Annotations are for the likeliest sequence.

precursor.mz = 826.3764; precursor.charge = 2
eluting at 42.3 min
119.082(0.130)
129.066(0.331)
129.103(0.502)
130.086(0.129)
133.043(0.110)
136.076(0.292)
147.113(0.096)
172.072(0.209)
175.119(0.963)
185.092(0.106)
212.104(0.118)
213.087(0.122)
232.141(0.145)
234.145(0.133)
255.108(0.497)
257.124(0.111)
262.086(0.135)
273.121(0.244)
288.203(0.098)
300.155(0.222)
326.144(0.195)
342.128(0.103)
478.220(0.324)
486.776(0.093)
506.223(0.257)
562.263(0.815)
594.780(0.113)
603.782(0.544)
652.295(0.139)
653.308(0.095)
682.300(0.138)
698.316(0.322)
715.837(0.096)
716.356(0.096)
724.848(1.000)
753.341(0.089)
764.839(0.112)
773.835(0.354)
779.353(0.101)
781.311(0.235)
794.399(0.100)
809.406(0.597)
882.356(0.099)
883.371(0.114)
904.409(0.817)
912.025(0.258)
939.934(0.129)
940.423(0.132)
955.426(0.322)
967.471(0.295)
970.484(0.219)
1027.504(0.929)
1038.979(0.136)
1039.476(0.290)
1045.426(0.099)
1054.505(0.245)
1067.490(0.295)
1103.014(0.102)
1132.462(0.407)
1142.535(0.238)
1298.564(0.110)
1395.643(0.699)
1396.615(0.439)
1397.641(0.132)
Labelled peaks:
| m/z | ion |
|---|---|
| 147.113 | y(1) |
| 234.145 | y(2) |
| 809.406 | y(7) |
| 967.471 | y(9) |
| 1054.505 | y(10) |
| 1298.564 | y(12) |
| 1395.643 | y(13) |
| 698.316 | y(13)++ |
| 129.066 | b(2) |
| 257.124 | b(3) |
| 129.103 | y(1)-H2O |
| 130.086 | y(1)-NH3 |
| 753.341 | y(14)-H2O++ |
| 342.128 | int. PDE |
| 136.076 | Y immonium |
Possible peptides:
#1 GAQPDESSAPLSYDSK, near certain, 99%
Error: +0.6 ppm
Matched intensity: 24%
Bonds covered: 8 of 15
Protein match: Uncharacterized protein (GL50803_0021201, A8BS32)
Location: 158-173
Measured neutral mass: 1650.738 Da
Termini: one end was not made by the enzyme
Residues the ladder does not order: G1-A2, D5-E6, S8-A9, P10-D14

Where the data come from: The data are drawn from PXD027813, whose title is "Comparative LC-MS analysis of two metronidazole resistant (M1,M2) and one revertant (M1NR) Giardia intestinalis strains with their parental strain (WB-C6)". Biological source: Giardia lamblia ATCC 50803. Proteomic comparison of two UV-mutagenesis-derived, in vitro selected metronidazole-resistant Giardia intestinalis lines (M1, M2) and a spontaneous sensitive revertant (M1NR) with their parental line WB-C6, to find changes underlying metronidazole resistance. Four replicates per line were grown without metronidazole; M1 was also grown with 20 µM metronidazole. The sample: material: trophozoite cells; medium: TYI-S-33; strain: WB-C6; genotype: parental, metronidazole sensitive. Enzymatic digestion was performed using trypsin. Precursors were fragmented using HCD; instrument: Q Exactive Plus.